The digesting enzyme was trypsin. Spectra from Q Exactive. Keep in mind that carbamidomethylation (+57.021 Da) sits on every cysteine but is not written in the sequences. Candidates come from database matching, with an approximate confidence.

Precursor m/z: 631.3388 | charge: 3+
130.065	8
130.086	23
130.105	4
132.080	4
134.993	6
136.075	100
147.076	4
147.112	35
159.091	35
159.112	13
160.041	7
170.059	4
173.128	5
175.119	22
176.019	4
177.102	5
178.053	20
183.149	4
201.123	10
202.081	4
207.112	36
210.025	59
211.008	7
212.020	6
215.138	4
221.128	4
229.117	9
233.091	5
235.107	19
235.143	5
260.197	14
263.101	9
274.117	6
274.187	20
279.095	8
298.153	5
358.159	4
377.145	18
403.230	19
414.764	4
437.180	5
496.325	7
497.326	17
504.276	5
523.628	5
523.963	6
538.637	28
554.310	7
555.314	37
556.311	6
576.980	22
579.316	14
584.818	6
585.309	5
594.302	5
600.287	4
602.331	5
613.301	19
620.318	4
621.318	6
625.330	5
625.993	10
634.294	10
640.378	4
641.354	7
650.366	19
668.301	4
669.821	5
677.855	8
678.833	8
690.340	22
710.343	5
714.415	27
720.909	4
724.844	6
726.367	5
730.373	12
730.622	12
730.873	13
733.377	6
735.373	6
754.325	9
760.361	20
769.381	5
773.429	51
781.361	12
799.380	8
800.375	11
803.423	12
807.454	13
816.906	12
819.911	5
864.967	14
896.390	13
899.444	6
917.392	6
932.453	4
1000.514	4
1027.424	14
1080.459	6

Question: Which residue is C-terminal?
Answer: It is lysine (K).

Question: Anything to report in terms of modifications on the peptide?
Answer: Yes, report deamidation on N2.

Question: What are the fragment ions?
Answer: 147.112 y1, 260.197 y2, 414.764 y7 2+, 650.366 y11 2+, 714.415 y12 2+, 807.454 y13 2+, 538.637 y13 3+, 864.967 y14 2+, 576.980 y14 3+, 279.095 b2, 668.301 b10 2+, 724.844 b11 2+, 760.361 b12 2+, 816.906 b13 2+, 130.086 y1-NH3, 437.180 a3, 625.330 prec-H2O 3+, 136.075 Imm-Y, 159.091 Imm-W

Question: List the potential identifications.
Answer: YN(deam)WKENLDRDIALLK
Conf.: confident, 99%